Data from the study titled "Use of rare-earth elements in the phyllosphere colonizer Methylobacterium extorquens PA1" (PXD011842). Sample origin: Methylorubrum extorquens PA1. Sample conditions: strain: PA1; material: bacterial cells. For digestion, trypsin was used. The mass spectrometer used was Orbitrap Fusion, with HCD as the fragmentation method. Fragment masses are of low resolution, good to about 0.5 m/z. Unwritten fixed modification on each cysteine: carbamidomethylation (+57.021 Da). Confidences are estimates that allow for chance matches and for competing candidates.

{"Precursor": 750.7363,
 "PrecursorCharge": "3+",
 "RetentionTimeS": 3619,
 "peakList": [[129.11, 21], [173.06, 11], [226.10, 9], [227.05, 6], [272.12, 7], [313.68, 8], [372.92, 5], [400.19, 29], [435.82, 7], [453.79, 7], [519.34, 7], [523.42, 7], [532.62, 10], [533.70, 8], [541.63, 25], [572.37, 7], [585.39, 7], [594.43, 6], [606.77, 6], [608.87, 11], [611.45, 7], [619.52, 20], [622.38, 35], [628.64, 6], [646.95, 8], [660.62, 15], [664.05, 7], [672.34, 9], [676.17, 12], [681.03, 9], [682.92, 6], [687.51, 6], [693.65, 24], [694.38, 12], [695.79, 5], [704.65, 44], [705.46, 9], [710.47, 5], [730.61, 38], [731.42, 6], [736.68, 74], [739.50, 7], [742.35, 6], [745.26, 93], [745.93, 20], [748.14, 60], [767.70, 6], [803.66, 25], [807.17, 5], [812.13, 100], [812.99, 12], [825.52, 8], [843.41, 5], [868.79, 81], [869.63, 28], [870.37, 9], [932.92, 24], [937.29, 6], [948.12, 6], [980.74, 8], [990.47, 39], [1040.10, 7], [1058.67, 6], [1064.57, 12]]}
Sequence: [+43.0058]-EVDKLQSGLGVPGGSRNPLGAR, more likely than not
Peak annotations: 812.13 (y17++), 868.79 (y18++), 748.14 (y16++), 704.65 (y15++), 990.47 (y20++), 622.38 (y19+++), 803.66 (b16-H2O++ or y17-NH3++), 541.63 (y11++ or y17+++), 693.65 (y21+++), 932.92 (y19++), 619.52 (y13++), 660.62 (y20+++), 676.17 (y14++), 1064.57 (y11-NH3), 173.06 (b1), 870.37 (y8), 825.52 (b7-H2O), 435.82 (y8++), 272.12 (b2), 585.39 (b11++), 843.41 (b7)